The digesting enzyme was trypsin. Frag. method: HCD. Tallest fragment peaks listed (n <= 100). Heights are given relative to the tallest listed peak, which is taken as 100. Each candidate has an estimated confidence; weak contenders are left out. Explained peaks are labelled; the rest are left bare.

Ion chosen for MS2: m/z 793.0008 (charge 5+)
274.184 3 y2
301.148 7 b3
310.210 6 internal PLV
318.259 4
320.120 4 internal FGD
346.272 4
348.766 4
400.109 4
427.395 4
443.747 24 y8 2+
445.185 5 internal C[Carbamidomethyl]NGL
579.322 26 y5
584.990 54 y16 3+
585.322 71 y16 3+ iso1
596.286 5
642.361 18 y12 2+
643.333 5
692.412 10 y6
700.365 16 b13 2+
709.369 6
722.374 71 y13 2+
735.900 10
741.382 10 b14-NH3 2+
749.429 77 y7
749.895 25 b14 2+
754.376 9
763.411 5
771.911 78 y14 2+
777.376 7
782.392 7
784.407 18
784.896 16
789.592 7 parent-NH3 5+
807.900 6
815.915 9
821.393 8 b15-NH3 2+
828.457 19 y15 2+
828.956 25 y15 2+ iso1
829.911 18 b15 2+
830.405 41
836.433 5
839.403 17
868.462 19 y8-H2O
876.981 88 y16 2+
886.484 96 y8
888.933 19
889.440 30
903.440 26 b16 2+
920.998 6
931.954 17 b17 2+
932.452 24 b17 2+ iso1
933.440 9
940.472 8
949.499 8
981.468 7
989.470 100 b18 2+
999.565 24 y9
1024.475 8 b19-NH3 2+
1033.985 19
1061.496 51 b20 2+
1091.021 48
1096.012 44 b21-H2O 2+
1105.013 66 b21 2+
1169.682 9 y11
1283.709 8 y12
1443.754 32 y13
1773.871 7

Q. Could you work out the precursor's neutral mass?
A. Take the m/z, subtract 1.00728, multiply what remains by 5, and you get 3959.968 Da.

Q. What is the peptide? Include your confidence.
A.
1) SNVC[Carbamidomethyl]TLVRGRQAGVC[Carbamidomethyl]FGDSGSPLVC[Carbamidomethyl]NGLIHGIASFVR | 0.99

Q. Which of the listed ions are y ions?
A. y2, y5, y6, y7, y8, y9, y11, y12, y13, y14, y15 and y16.

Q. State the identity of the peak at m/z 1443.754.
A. m/z 1443.754 = y13; the last 13 residues (CNGLIHGIASFVR), charge 1+.